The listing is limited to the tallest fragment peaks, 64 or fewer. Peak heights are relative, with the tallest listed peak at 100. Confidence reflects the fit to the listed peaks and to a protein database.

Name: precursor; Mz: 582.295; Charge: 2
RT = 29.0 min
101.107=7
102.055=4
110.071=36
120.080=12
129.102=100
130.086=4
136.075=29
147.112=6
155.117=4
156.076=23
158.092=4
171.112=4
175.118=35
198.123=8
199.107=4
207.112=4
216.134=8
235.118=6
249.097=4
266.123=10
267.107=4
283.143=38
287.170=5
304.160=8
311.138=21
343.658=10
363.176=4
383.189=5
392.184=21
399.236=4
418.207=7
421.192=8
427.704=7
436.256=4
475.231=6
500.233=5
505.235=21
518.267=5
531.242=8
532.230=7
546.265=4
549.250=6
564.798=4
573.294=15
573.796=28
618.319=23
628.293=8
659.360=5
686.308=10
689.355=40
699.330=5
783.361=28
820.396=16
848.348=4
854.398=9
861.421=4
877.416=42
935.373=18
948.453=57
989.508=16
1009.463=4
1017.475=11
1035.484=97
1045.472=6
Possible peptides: {"KSAGMALSGGER": "very high"}
Calculated monoisotopic mass: 1162.5765 Da
Intensity explained: 42%
Bond coverage: 10 of 11
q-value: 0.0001
Protein match: Lipopolysaccharide export system ATP-binding protein LptB (VC_2528, H9L4Q7)
Location: 132-143
Organism: Vibrio cholerae
Measured neutral mass: 1162.575 Da
Residues the ladder does not order: none
Matched peaks: y1 175.118, y2 304.160, y4 418.207, y5 505.235, y6 618.319, y7 689.355, y8 820.396, y9 877.416, y10 948.453, y11 1035.484, b2 216.134, b3 287.170, b5 475.231, b6 546.265, y1-NH3 158.092, y11-H2O 1017.475, b2-H2O 198.123, b2-NH3 199.107, a1 101.107, imm. E 102.055

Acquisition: Sample from Vibrio cholerae O1 biovar El Tor str. N16961. Sample conditions: material: cell lysate immunoprecipitate; genotype: wild type with SPA-tagged vcdP over-expression plasmid; treatment: anti-FLAG pull-down; medium: LB; time: mid-log phase. Digestion of the proteins employed trypsin. Which instrument and fragmentation? Q Exactive Plus and HCD.